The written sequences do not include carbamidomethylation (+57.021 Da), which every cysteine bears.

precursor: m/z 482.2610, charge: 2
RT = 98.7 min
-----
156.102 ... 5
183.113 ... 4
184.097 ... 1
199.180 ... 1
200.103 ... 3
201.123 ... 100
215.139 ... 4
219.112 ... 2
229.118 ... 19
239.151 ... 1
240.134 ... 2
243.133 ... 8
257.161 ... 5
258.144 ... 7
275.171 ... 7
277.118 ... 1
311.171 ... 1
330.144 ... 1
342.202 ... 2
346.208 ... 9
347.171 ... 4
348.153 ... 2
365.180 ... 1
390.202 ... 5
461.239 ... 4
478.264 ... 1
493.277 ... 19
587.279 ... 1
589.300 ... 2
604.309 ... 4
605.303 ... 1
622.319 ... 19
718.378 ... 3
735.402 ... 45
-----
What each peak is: int(AQ) (200.103), a2 (201.123), int(LE-CO) (215.139), int(FA) (219.112), b2 (229.118), int(LE) (243.133), y2-H2O (257.161), y2-NH3 (258.144), y2 (275.171), int(EF) (277.118), int(EFA-H2O) (330.144), b3 (342.202), y3 (346.208), int(FAQ) (347.171), int(EFA) (348.153), int(LEF) (390.202), int(LEFA) (461.239), y4 (493.277), y5-H2O (604.309), y5 (622.319), y6-NH3 (718.378), y6 (735.402)
Putative IDs: {"DILEFAQK": "confident"}
Modified residues: none
Chemical formula: C44H70N10O14
Precursor mass error: +0.2 ppm
Share of listed intensity explained: 92%
Species: Aquifex aeolicus
Precursor neutral mass: 962.507 Da
Termini: one end was not made by the enzyme

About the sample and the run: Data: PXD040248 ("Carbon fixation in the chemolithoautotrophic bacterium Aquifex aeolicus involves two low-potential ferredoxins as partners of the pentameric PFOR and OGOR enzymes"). Sample from Aquifex aeolicus. Sample conditions: strain: VF5; material: cells; medium: SME mineral medium with thiosulfate under H2/CO2; time: late exponential phase; extract: total protein extract (5% SDS), S-Trap digestion. The digestion used trypsin. Peptides were fragmented with HCD and the spectra were recorded on Q Exactive.